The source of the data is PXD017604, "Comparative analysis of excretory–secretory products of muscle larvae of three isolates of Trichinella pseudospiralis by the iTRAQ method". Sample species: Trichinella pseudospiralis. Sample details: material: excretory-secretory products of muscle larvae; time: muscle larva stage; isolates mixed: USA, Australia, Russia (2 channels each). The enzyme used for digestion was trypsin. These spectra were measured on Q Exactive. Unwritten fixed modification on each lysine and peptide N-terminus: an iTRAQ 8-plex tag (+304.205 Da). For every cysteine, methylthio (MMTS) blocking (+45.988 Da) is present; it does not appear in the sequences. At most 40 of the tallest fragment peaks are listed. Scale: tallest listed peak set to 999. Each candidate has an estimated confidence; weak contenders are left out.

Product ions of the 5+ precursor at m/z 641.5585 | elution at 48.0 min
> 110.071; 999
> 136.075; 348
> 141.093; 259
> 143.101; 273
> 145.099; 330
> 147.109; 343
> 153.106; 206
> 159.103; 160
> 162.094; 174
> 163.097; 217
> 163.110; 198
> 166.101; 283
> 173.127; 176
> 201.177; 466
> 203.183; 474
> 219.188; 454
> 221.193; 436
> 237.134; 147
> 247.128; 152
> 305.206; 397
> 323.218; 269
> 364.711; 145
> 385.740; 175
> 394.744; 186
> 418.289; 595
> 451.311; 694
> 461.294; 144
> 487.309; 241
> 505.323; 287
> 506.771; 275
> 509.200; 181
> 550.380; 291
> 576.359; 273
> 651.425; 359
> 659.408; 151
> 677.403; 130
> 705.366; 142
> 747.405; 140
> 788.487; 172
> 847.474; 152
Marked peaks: 451.31 is y1 +K; 550.38 is y2 +V; 651.43 is y3 +T; 788.49 is y4 +H; 394.74 is y4++; 747.41 is y14+++; 418.29 is b1 +I; 505.32 is b2 +S; 576.36 is b3 +A; 677.40 is b4 +T; 385.74 is y4-H2O++; 487.31 is b2-H2O; 847.47 is b6-H2O; 110.07 is imm. H; 305.21 is cleaved tag
Suggested sequence: ISATSTVCSLKDEVIDVHTVK
Confidence in the match: 0.90
Molecular formula: C118[13C]21H239N34[15N]3O43S2
Monoisotopic mass: 3202.7709 Da
Precursor mass error: -4.6 ppm
Matched intensity: 44%
Neutral mass: 3202.756 Da
Order not shown by the fragments: S5-V7, C8-V17